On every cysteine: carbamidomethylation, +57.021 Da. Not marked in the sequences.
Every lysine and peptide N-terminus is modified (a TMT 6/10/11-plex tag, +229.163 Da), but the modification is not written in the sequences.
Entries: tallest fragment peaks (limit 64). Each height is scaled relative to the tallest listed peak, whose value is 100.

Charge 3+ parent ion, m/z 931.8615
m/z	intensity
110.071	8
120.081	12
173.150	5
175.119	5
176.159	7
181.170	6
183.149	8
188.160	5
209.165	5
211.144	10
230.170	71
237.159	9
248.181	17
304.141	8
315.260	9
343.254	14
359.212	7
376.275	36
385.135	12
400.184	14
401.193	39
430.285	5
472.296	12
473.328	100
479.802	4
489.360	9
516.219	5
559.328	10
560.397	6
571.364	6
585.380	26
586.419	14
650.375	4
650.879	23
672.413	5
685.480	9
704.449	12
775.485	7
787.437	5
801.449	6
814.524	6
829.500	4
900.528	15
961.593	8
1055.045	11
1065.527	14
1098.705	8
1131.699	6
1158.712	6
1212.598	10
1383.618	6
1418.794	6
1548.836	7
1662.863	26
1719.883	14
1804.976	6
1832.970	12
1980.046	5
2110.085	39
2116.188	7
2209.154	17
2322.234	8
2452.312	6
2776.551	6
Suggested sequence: ISEIEKMEEDGLFEVLPK, fairly confident
PTMs: only the fixed ones | Monoisotopic mass: 2792.5490 Da | Precursor error: +4.9 ppm | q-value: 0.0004 | Protein match: Small ribosomal subunit protein uS2 (rpsB, P66543) | Protein's organism: Staphylococcus aureus | Precursor neutral mass: 2792.563 Da | Order not shown by the fragments: M7-E8, E9-D10, V15-L16
Peak identities:
110.071	8	unknown
120.081	12	immonium F
173.150	5	unknown
175.119	5	unknown
176.159	7	unknown
181.170	6	unknown
183.149	8	int(LP-CO)
188.160	5	unknown
209.165	5	unknown
211.144	10	int(LP)
230.170	71	tag ion
237.159	9	unknown
248.181	17	unknown
304.141	8	unknown
315.260	9	a1
343.254	14	b1
359.212	7	unknown
376.275	36	y1
385.135	12	unknown
400.184	14	unknown
401.193	39	unknown
430.285	5	b2
472.296	12	y6-H2O 2+
473.328	100	y2
479.802	4	unknown
489.360	9	unknown
516.219	5	unknown
559.328	10	b3
560.397	6	unknown
571.364	6	unknown
585.380	26	unknown
586.419	14	unknown
650.375	4	unknown
650.879	23	unknown
672.413	5	b4
685.480	9	y4
704.449	12	unknown
775.485	7	unknown
787.437	5	unknown
801.449	6	b5
814.524	6	y5
829.500	4	unknown
900.528	15	unknown
961.593	8	y6
1055.045	11	b14 2+
1065.527	14	unknown
1098.705	8	unknown
1131.699	6	y8
1158.712	6	b6
1212.598	10	unknown
1383.618	6	unknown
1418.794	6	b8
1548.836	7	unknown
1662.863	26	b10
1719.883	14	b11
1804.976	6	a12
1832.970	12	b12
1980.046	5	b13
2110.085	39	unknown
2116.188	7	unknown
2209.154	17	unknown
2322.234	8	unknown
2452.312	6	unknown
2776.551	6	unknown

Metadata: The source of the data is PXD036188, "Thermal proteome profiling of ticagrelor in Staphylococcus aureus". The biological source of the sample is Staphylococcus aureus. Conditions of this sample: tmt mix: ticagrelor doses and temperatures (2D thermal proteome profiling). Proteins were subjected to digestion with trypsin. Instrument = Q Exactive.